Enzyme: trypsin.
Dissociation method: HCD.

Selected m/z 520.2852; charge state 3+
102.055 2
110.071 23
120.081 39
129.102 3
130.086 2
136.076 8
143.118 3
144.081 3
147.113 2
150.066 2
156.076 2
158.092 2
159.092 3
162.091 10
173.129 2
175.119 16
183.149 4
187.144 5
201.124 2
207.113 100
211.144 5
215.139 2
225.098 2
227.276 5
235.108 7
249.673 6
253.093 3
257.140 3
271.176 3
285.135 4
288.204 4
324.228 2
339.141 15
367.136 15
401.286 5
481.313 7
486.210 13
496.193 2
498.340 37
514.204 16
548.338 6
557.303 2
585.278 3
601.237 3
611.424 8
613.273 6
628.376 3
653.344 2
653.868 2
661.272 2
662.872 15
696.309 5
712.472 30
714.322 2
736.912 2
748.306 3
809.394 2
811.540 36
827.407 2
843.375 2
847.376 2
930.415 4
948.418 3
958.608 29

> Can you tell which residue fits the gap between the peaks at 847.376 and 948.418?
The interval measures 101.042 and matches threonine (T), residue mass 101.048.

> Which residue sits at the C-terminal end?
R (arginine).

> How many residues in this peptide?
It contains 14 residues.

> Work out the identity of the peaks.
y(1) = 175.119, y(2) = 288.204, y(3) = 401.286, y(4) = 498.340, y(4)^2 = 249.673, y(5) = 611.424, y(6) = 712.472, y(7) = 811.540, y(8) = 958.608, y(9)^2 = 548.338, y(12)^2 = 662.872, b(2) = 235.108, b(6) = 601.237, b(7) = 748.306, b(8) = 847.376, b(9) = 948.418, y(1)-NH3 = 158.092, y(2)-NH3 = 271.176, y(4)-NH3 = 481.313, y(12)-H2O^2 = 653.868, b(9)-H2O = 930.415, a(2) = 207.113, internal-VT-CO = 173.129, internal-LP-CO = 183.149, internal-TL-CO = 187.144, internal-VT = 201.124, internal-LP = 211.144, internal-TL = 215.139, internal-DH-CO = 225.098, internal-DH = 253.093, internal-HF-CO = 257.140, internal-HF = 285.135, internal-LPL = 324.228, internal-GGDH = 367.136, immonium H = 110.071, immonium F = 120.081

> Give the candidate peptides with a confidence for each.
SFGGDHFVTLPLLR
Confidence in the match: very strong, 99%

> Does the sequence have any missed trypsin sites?
None were missed.

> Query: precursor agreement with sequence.
From the calculated m/z, 520.2841, an error of +2.2 ppm follows.

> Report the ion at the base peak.
Ion a(2) is the peak at m/z 207.113: the first 2 residues (SF), charge 1+, minus CO.

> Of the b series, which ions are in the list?
b2, b6, b7, b8 and b9.